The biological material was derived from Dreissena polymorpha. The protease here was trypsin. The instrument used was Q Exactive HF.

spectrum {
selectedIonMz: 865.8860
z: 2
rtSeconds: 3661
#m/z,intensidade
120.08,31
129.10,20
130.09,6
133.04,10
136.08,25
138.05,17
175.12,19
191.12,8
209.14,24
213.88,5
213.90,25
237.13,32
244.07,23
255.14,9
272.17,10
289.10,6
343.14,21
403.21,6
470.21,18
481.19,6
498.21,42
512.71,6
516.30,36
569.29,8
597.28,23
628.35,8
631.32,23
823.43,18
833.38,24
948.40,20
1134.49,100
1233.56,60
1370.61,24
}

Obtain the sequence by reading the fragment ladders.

The precursor ion at m/z 865.8860 carries charge 2+, so its neutral mass is 1729.757 Da.

Start at 19.018 (water plus a proton) and follow the y series from the C-terminus:
y1 175.12: +156.10 = R
y2 272.17: +97.05 = P
y3 403.21: +131.04 = M
y4 516.30: +113.09 = L/I
y5 631.32: +115.02 = D
y7 833.38: +202.06 = a gap that may be A + M, or D + S (this step gives no order)
y8 948.40: +115.02 = D
y9 1134.49: +186.09 = W
y10 1233.56: +99.07 = V
y11 1370.61: +137.05 = H
Beyond the last y ion, up to the whole peptide (MH+): 360.15 = a gap (residues unknown)

b series (read from the N-terminus; start 1.007, a proton):
b ion 498.21: +497.20 = a gap (residues unknown)
b ion 597.28: +99.07 = V

The steps fix [360.15 Da]HVWD[202.06 Da]DLMPR, where a mass stands for residues that they leave open. L is written for L/I.

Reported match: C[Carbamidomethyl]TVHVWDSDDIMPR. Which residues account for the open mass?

Gap 360.15 -> C[Carbamidomethyl]TV (360.147)
Gap 202.06 -> SD (202.059)
Peptide mass: 1729.755 Da (calculated).

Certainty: almost certain
Peaks accounted for: 1134.49 = y9, 1233.56 = y10, 498.21 = b4, 516.30 = y4, 237.13 = int. VH, 209.14 = int. VH-CO, 1370.61 = y11, 833.38 = y7, 244.07 = b2-H2O, 631.32 = y5, 597.28 = b5, 343.14 = b3-H2O, 948.40 = y8, 175.12 = y1, 470.21 = a4, 272.17 = y2, 133.04 = a1, 255.14 = y2-NH3, 569.29 = a5, 403.21 = y3